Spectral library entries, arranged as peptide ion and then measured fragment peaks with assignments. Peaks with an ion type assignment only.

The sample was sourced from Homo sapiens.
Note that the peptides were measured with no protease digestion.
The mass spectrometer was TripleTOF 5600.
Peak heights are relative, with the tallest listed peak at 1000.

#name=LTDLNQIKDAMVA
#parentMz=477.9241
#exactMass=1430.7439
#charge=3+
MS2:
104.055(130) = imm(M)
189.122(143) = y2
215.139(126) = b2
330.172(166) = b3
446.214(194) = internal-KDAM
557.301(208) = b5
668.332(243) = b6-NH3
685.353(322) = b6
798.434(333) = b7
1041.560(571) = b9
1084.597(225) = y10-H2O
1112.611(1000) = b10
1243.668(475) = b11
1342.720(166) = b12
Match confidence: very high

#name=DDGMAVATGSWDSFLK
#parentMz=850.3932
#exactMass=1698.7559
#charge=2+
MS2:
203.066(161) = a2
231.059(637) = b2
288.087(1000) = b3
375.135(141) = internal-DGMA
419.116(154) = b4
490.155(268) = b5
494.301(196) = y4
939.454(472) = y8
1040.500(617) = y9
1093.516(151) = y10-H2O
1111.538(633) = y10
1210.628(617) = y11
1281.643(326) = y12
Match confidence: very high

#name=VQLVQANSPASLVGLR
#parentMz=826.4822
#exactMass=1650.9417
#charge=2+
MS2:
211.112(136) = b2-NH3
228.136(558) = b2
341.221(261) = b3
369.214(80) = internal-PASL
370.176(79) = internal-ANSP
440.294(82) = b4
444.291(115) = y4
639.361(94) = b6
644.392(139) = y6
812.504(367) = y8
899.547(224) = y9
1013.592(545) = y10
1066.585(105) = y11-H2O
1084.628(472) = y11
1212.685(1000) = y12
1311.736(477) = y13
1424.853(362) = y14
Match confidence: very high